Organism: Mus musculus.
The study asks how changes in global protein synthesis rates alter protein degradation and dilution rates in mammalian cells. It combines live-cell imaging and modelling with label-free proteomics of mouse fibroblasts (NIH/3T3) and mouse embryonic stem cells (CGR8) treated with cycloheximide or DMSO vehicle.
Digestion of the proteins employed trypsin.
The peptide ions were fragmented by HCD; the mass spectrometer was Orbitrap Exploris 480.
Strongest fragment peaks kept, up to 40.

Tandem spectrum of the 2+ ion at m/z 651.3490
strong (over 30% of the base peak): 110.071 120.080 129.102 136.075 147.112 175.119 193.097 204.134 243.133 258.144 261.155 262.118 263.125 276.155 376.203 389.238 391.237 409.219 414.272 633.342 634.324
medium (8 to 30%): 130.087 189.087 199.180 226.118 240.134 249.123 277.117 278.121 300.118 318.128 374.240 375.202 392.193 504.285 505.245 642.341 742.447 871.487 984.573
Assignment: TSELEKEAPLGK, firm, 99%
Theoretical neutral mass: 1300.6874 Da | Explained intensity: 29% | Backbone bonds with an ion: 7 of 11 | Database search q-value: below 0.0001 | Protein's organism: Mus musculus
Ions assigned: 129.102 (y1-H2O); 130.087 (y1-NH3); 147.112 (y1); 189.087 (b2); 204.134 (y2); 300.118 (b3-H2O); 318.128 (b3); 414.272 (y4); 642.341 (prec-H2O(2+)); 742.447 (y7); 871.487 (y8); 984.573 (y9)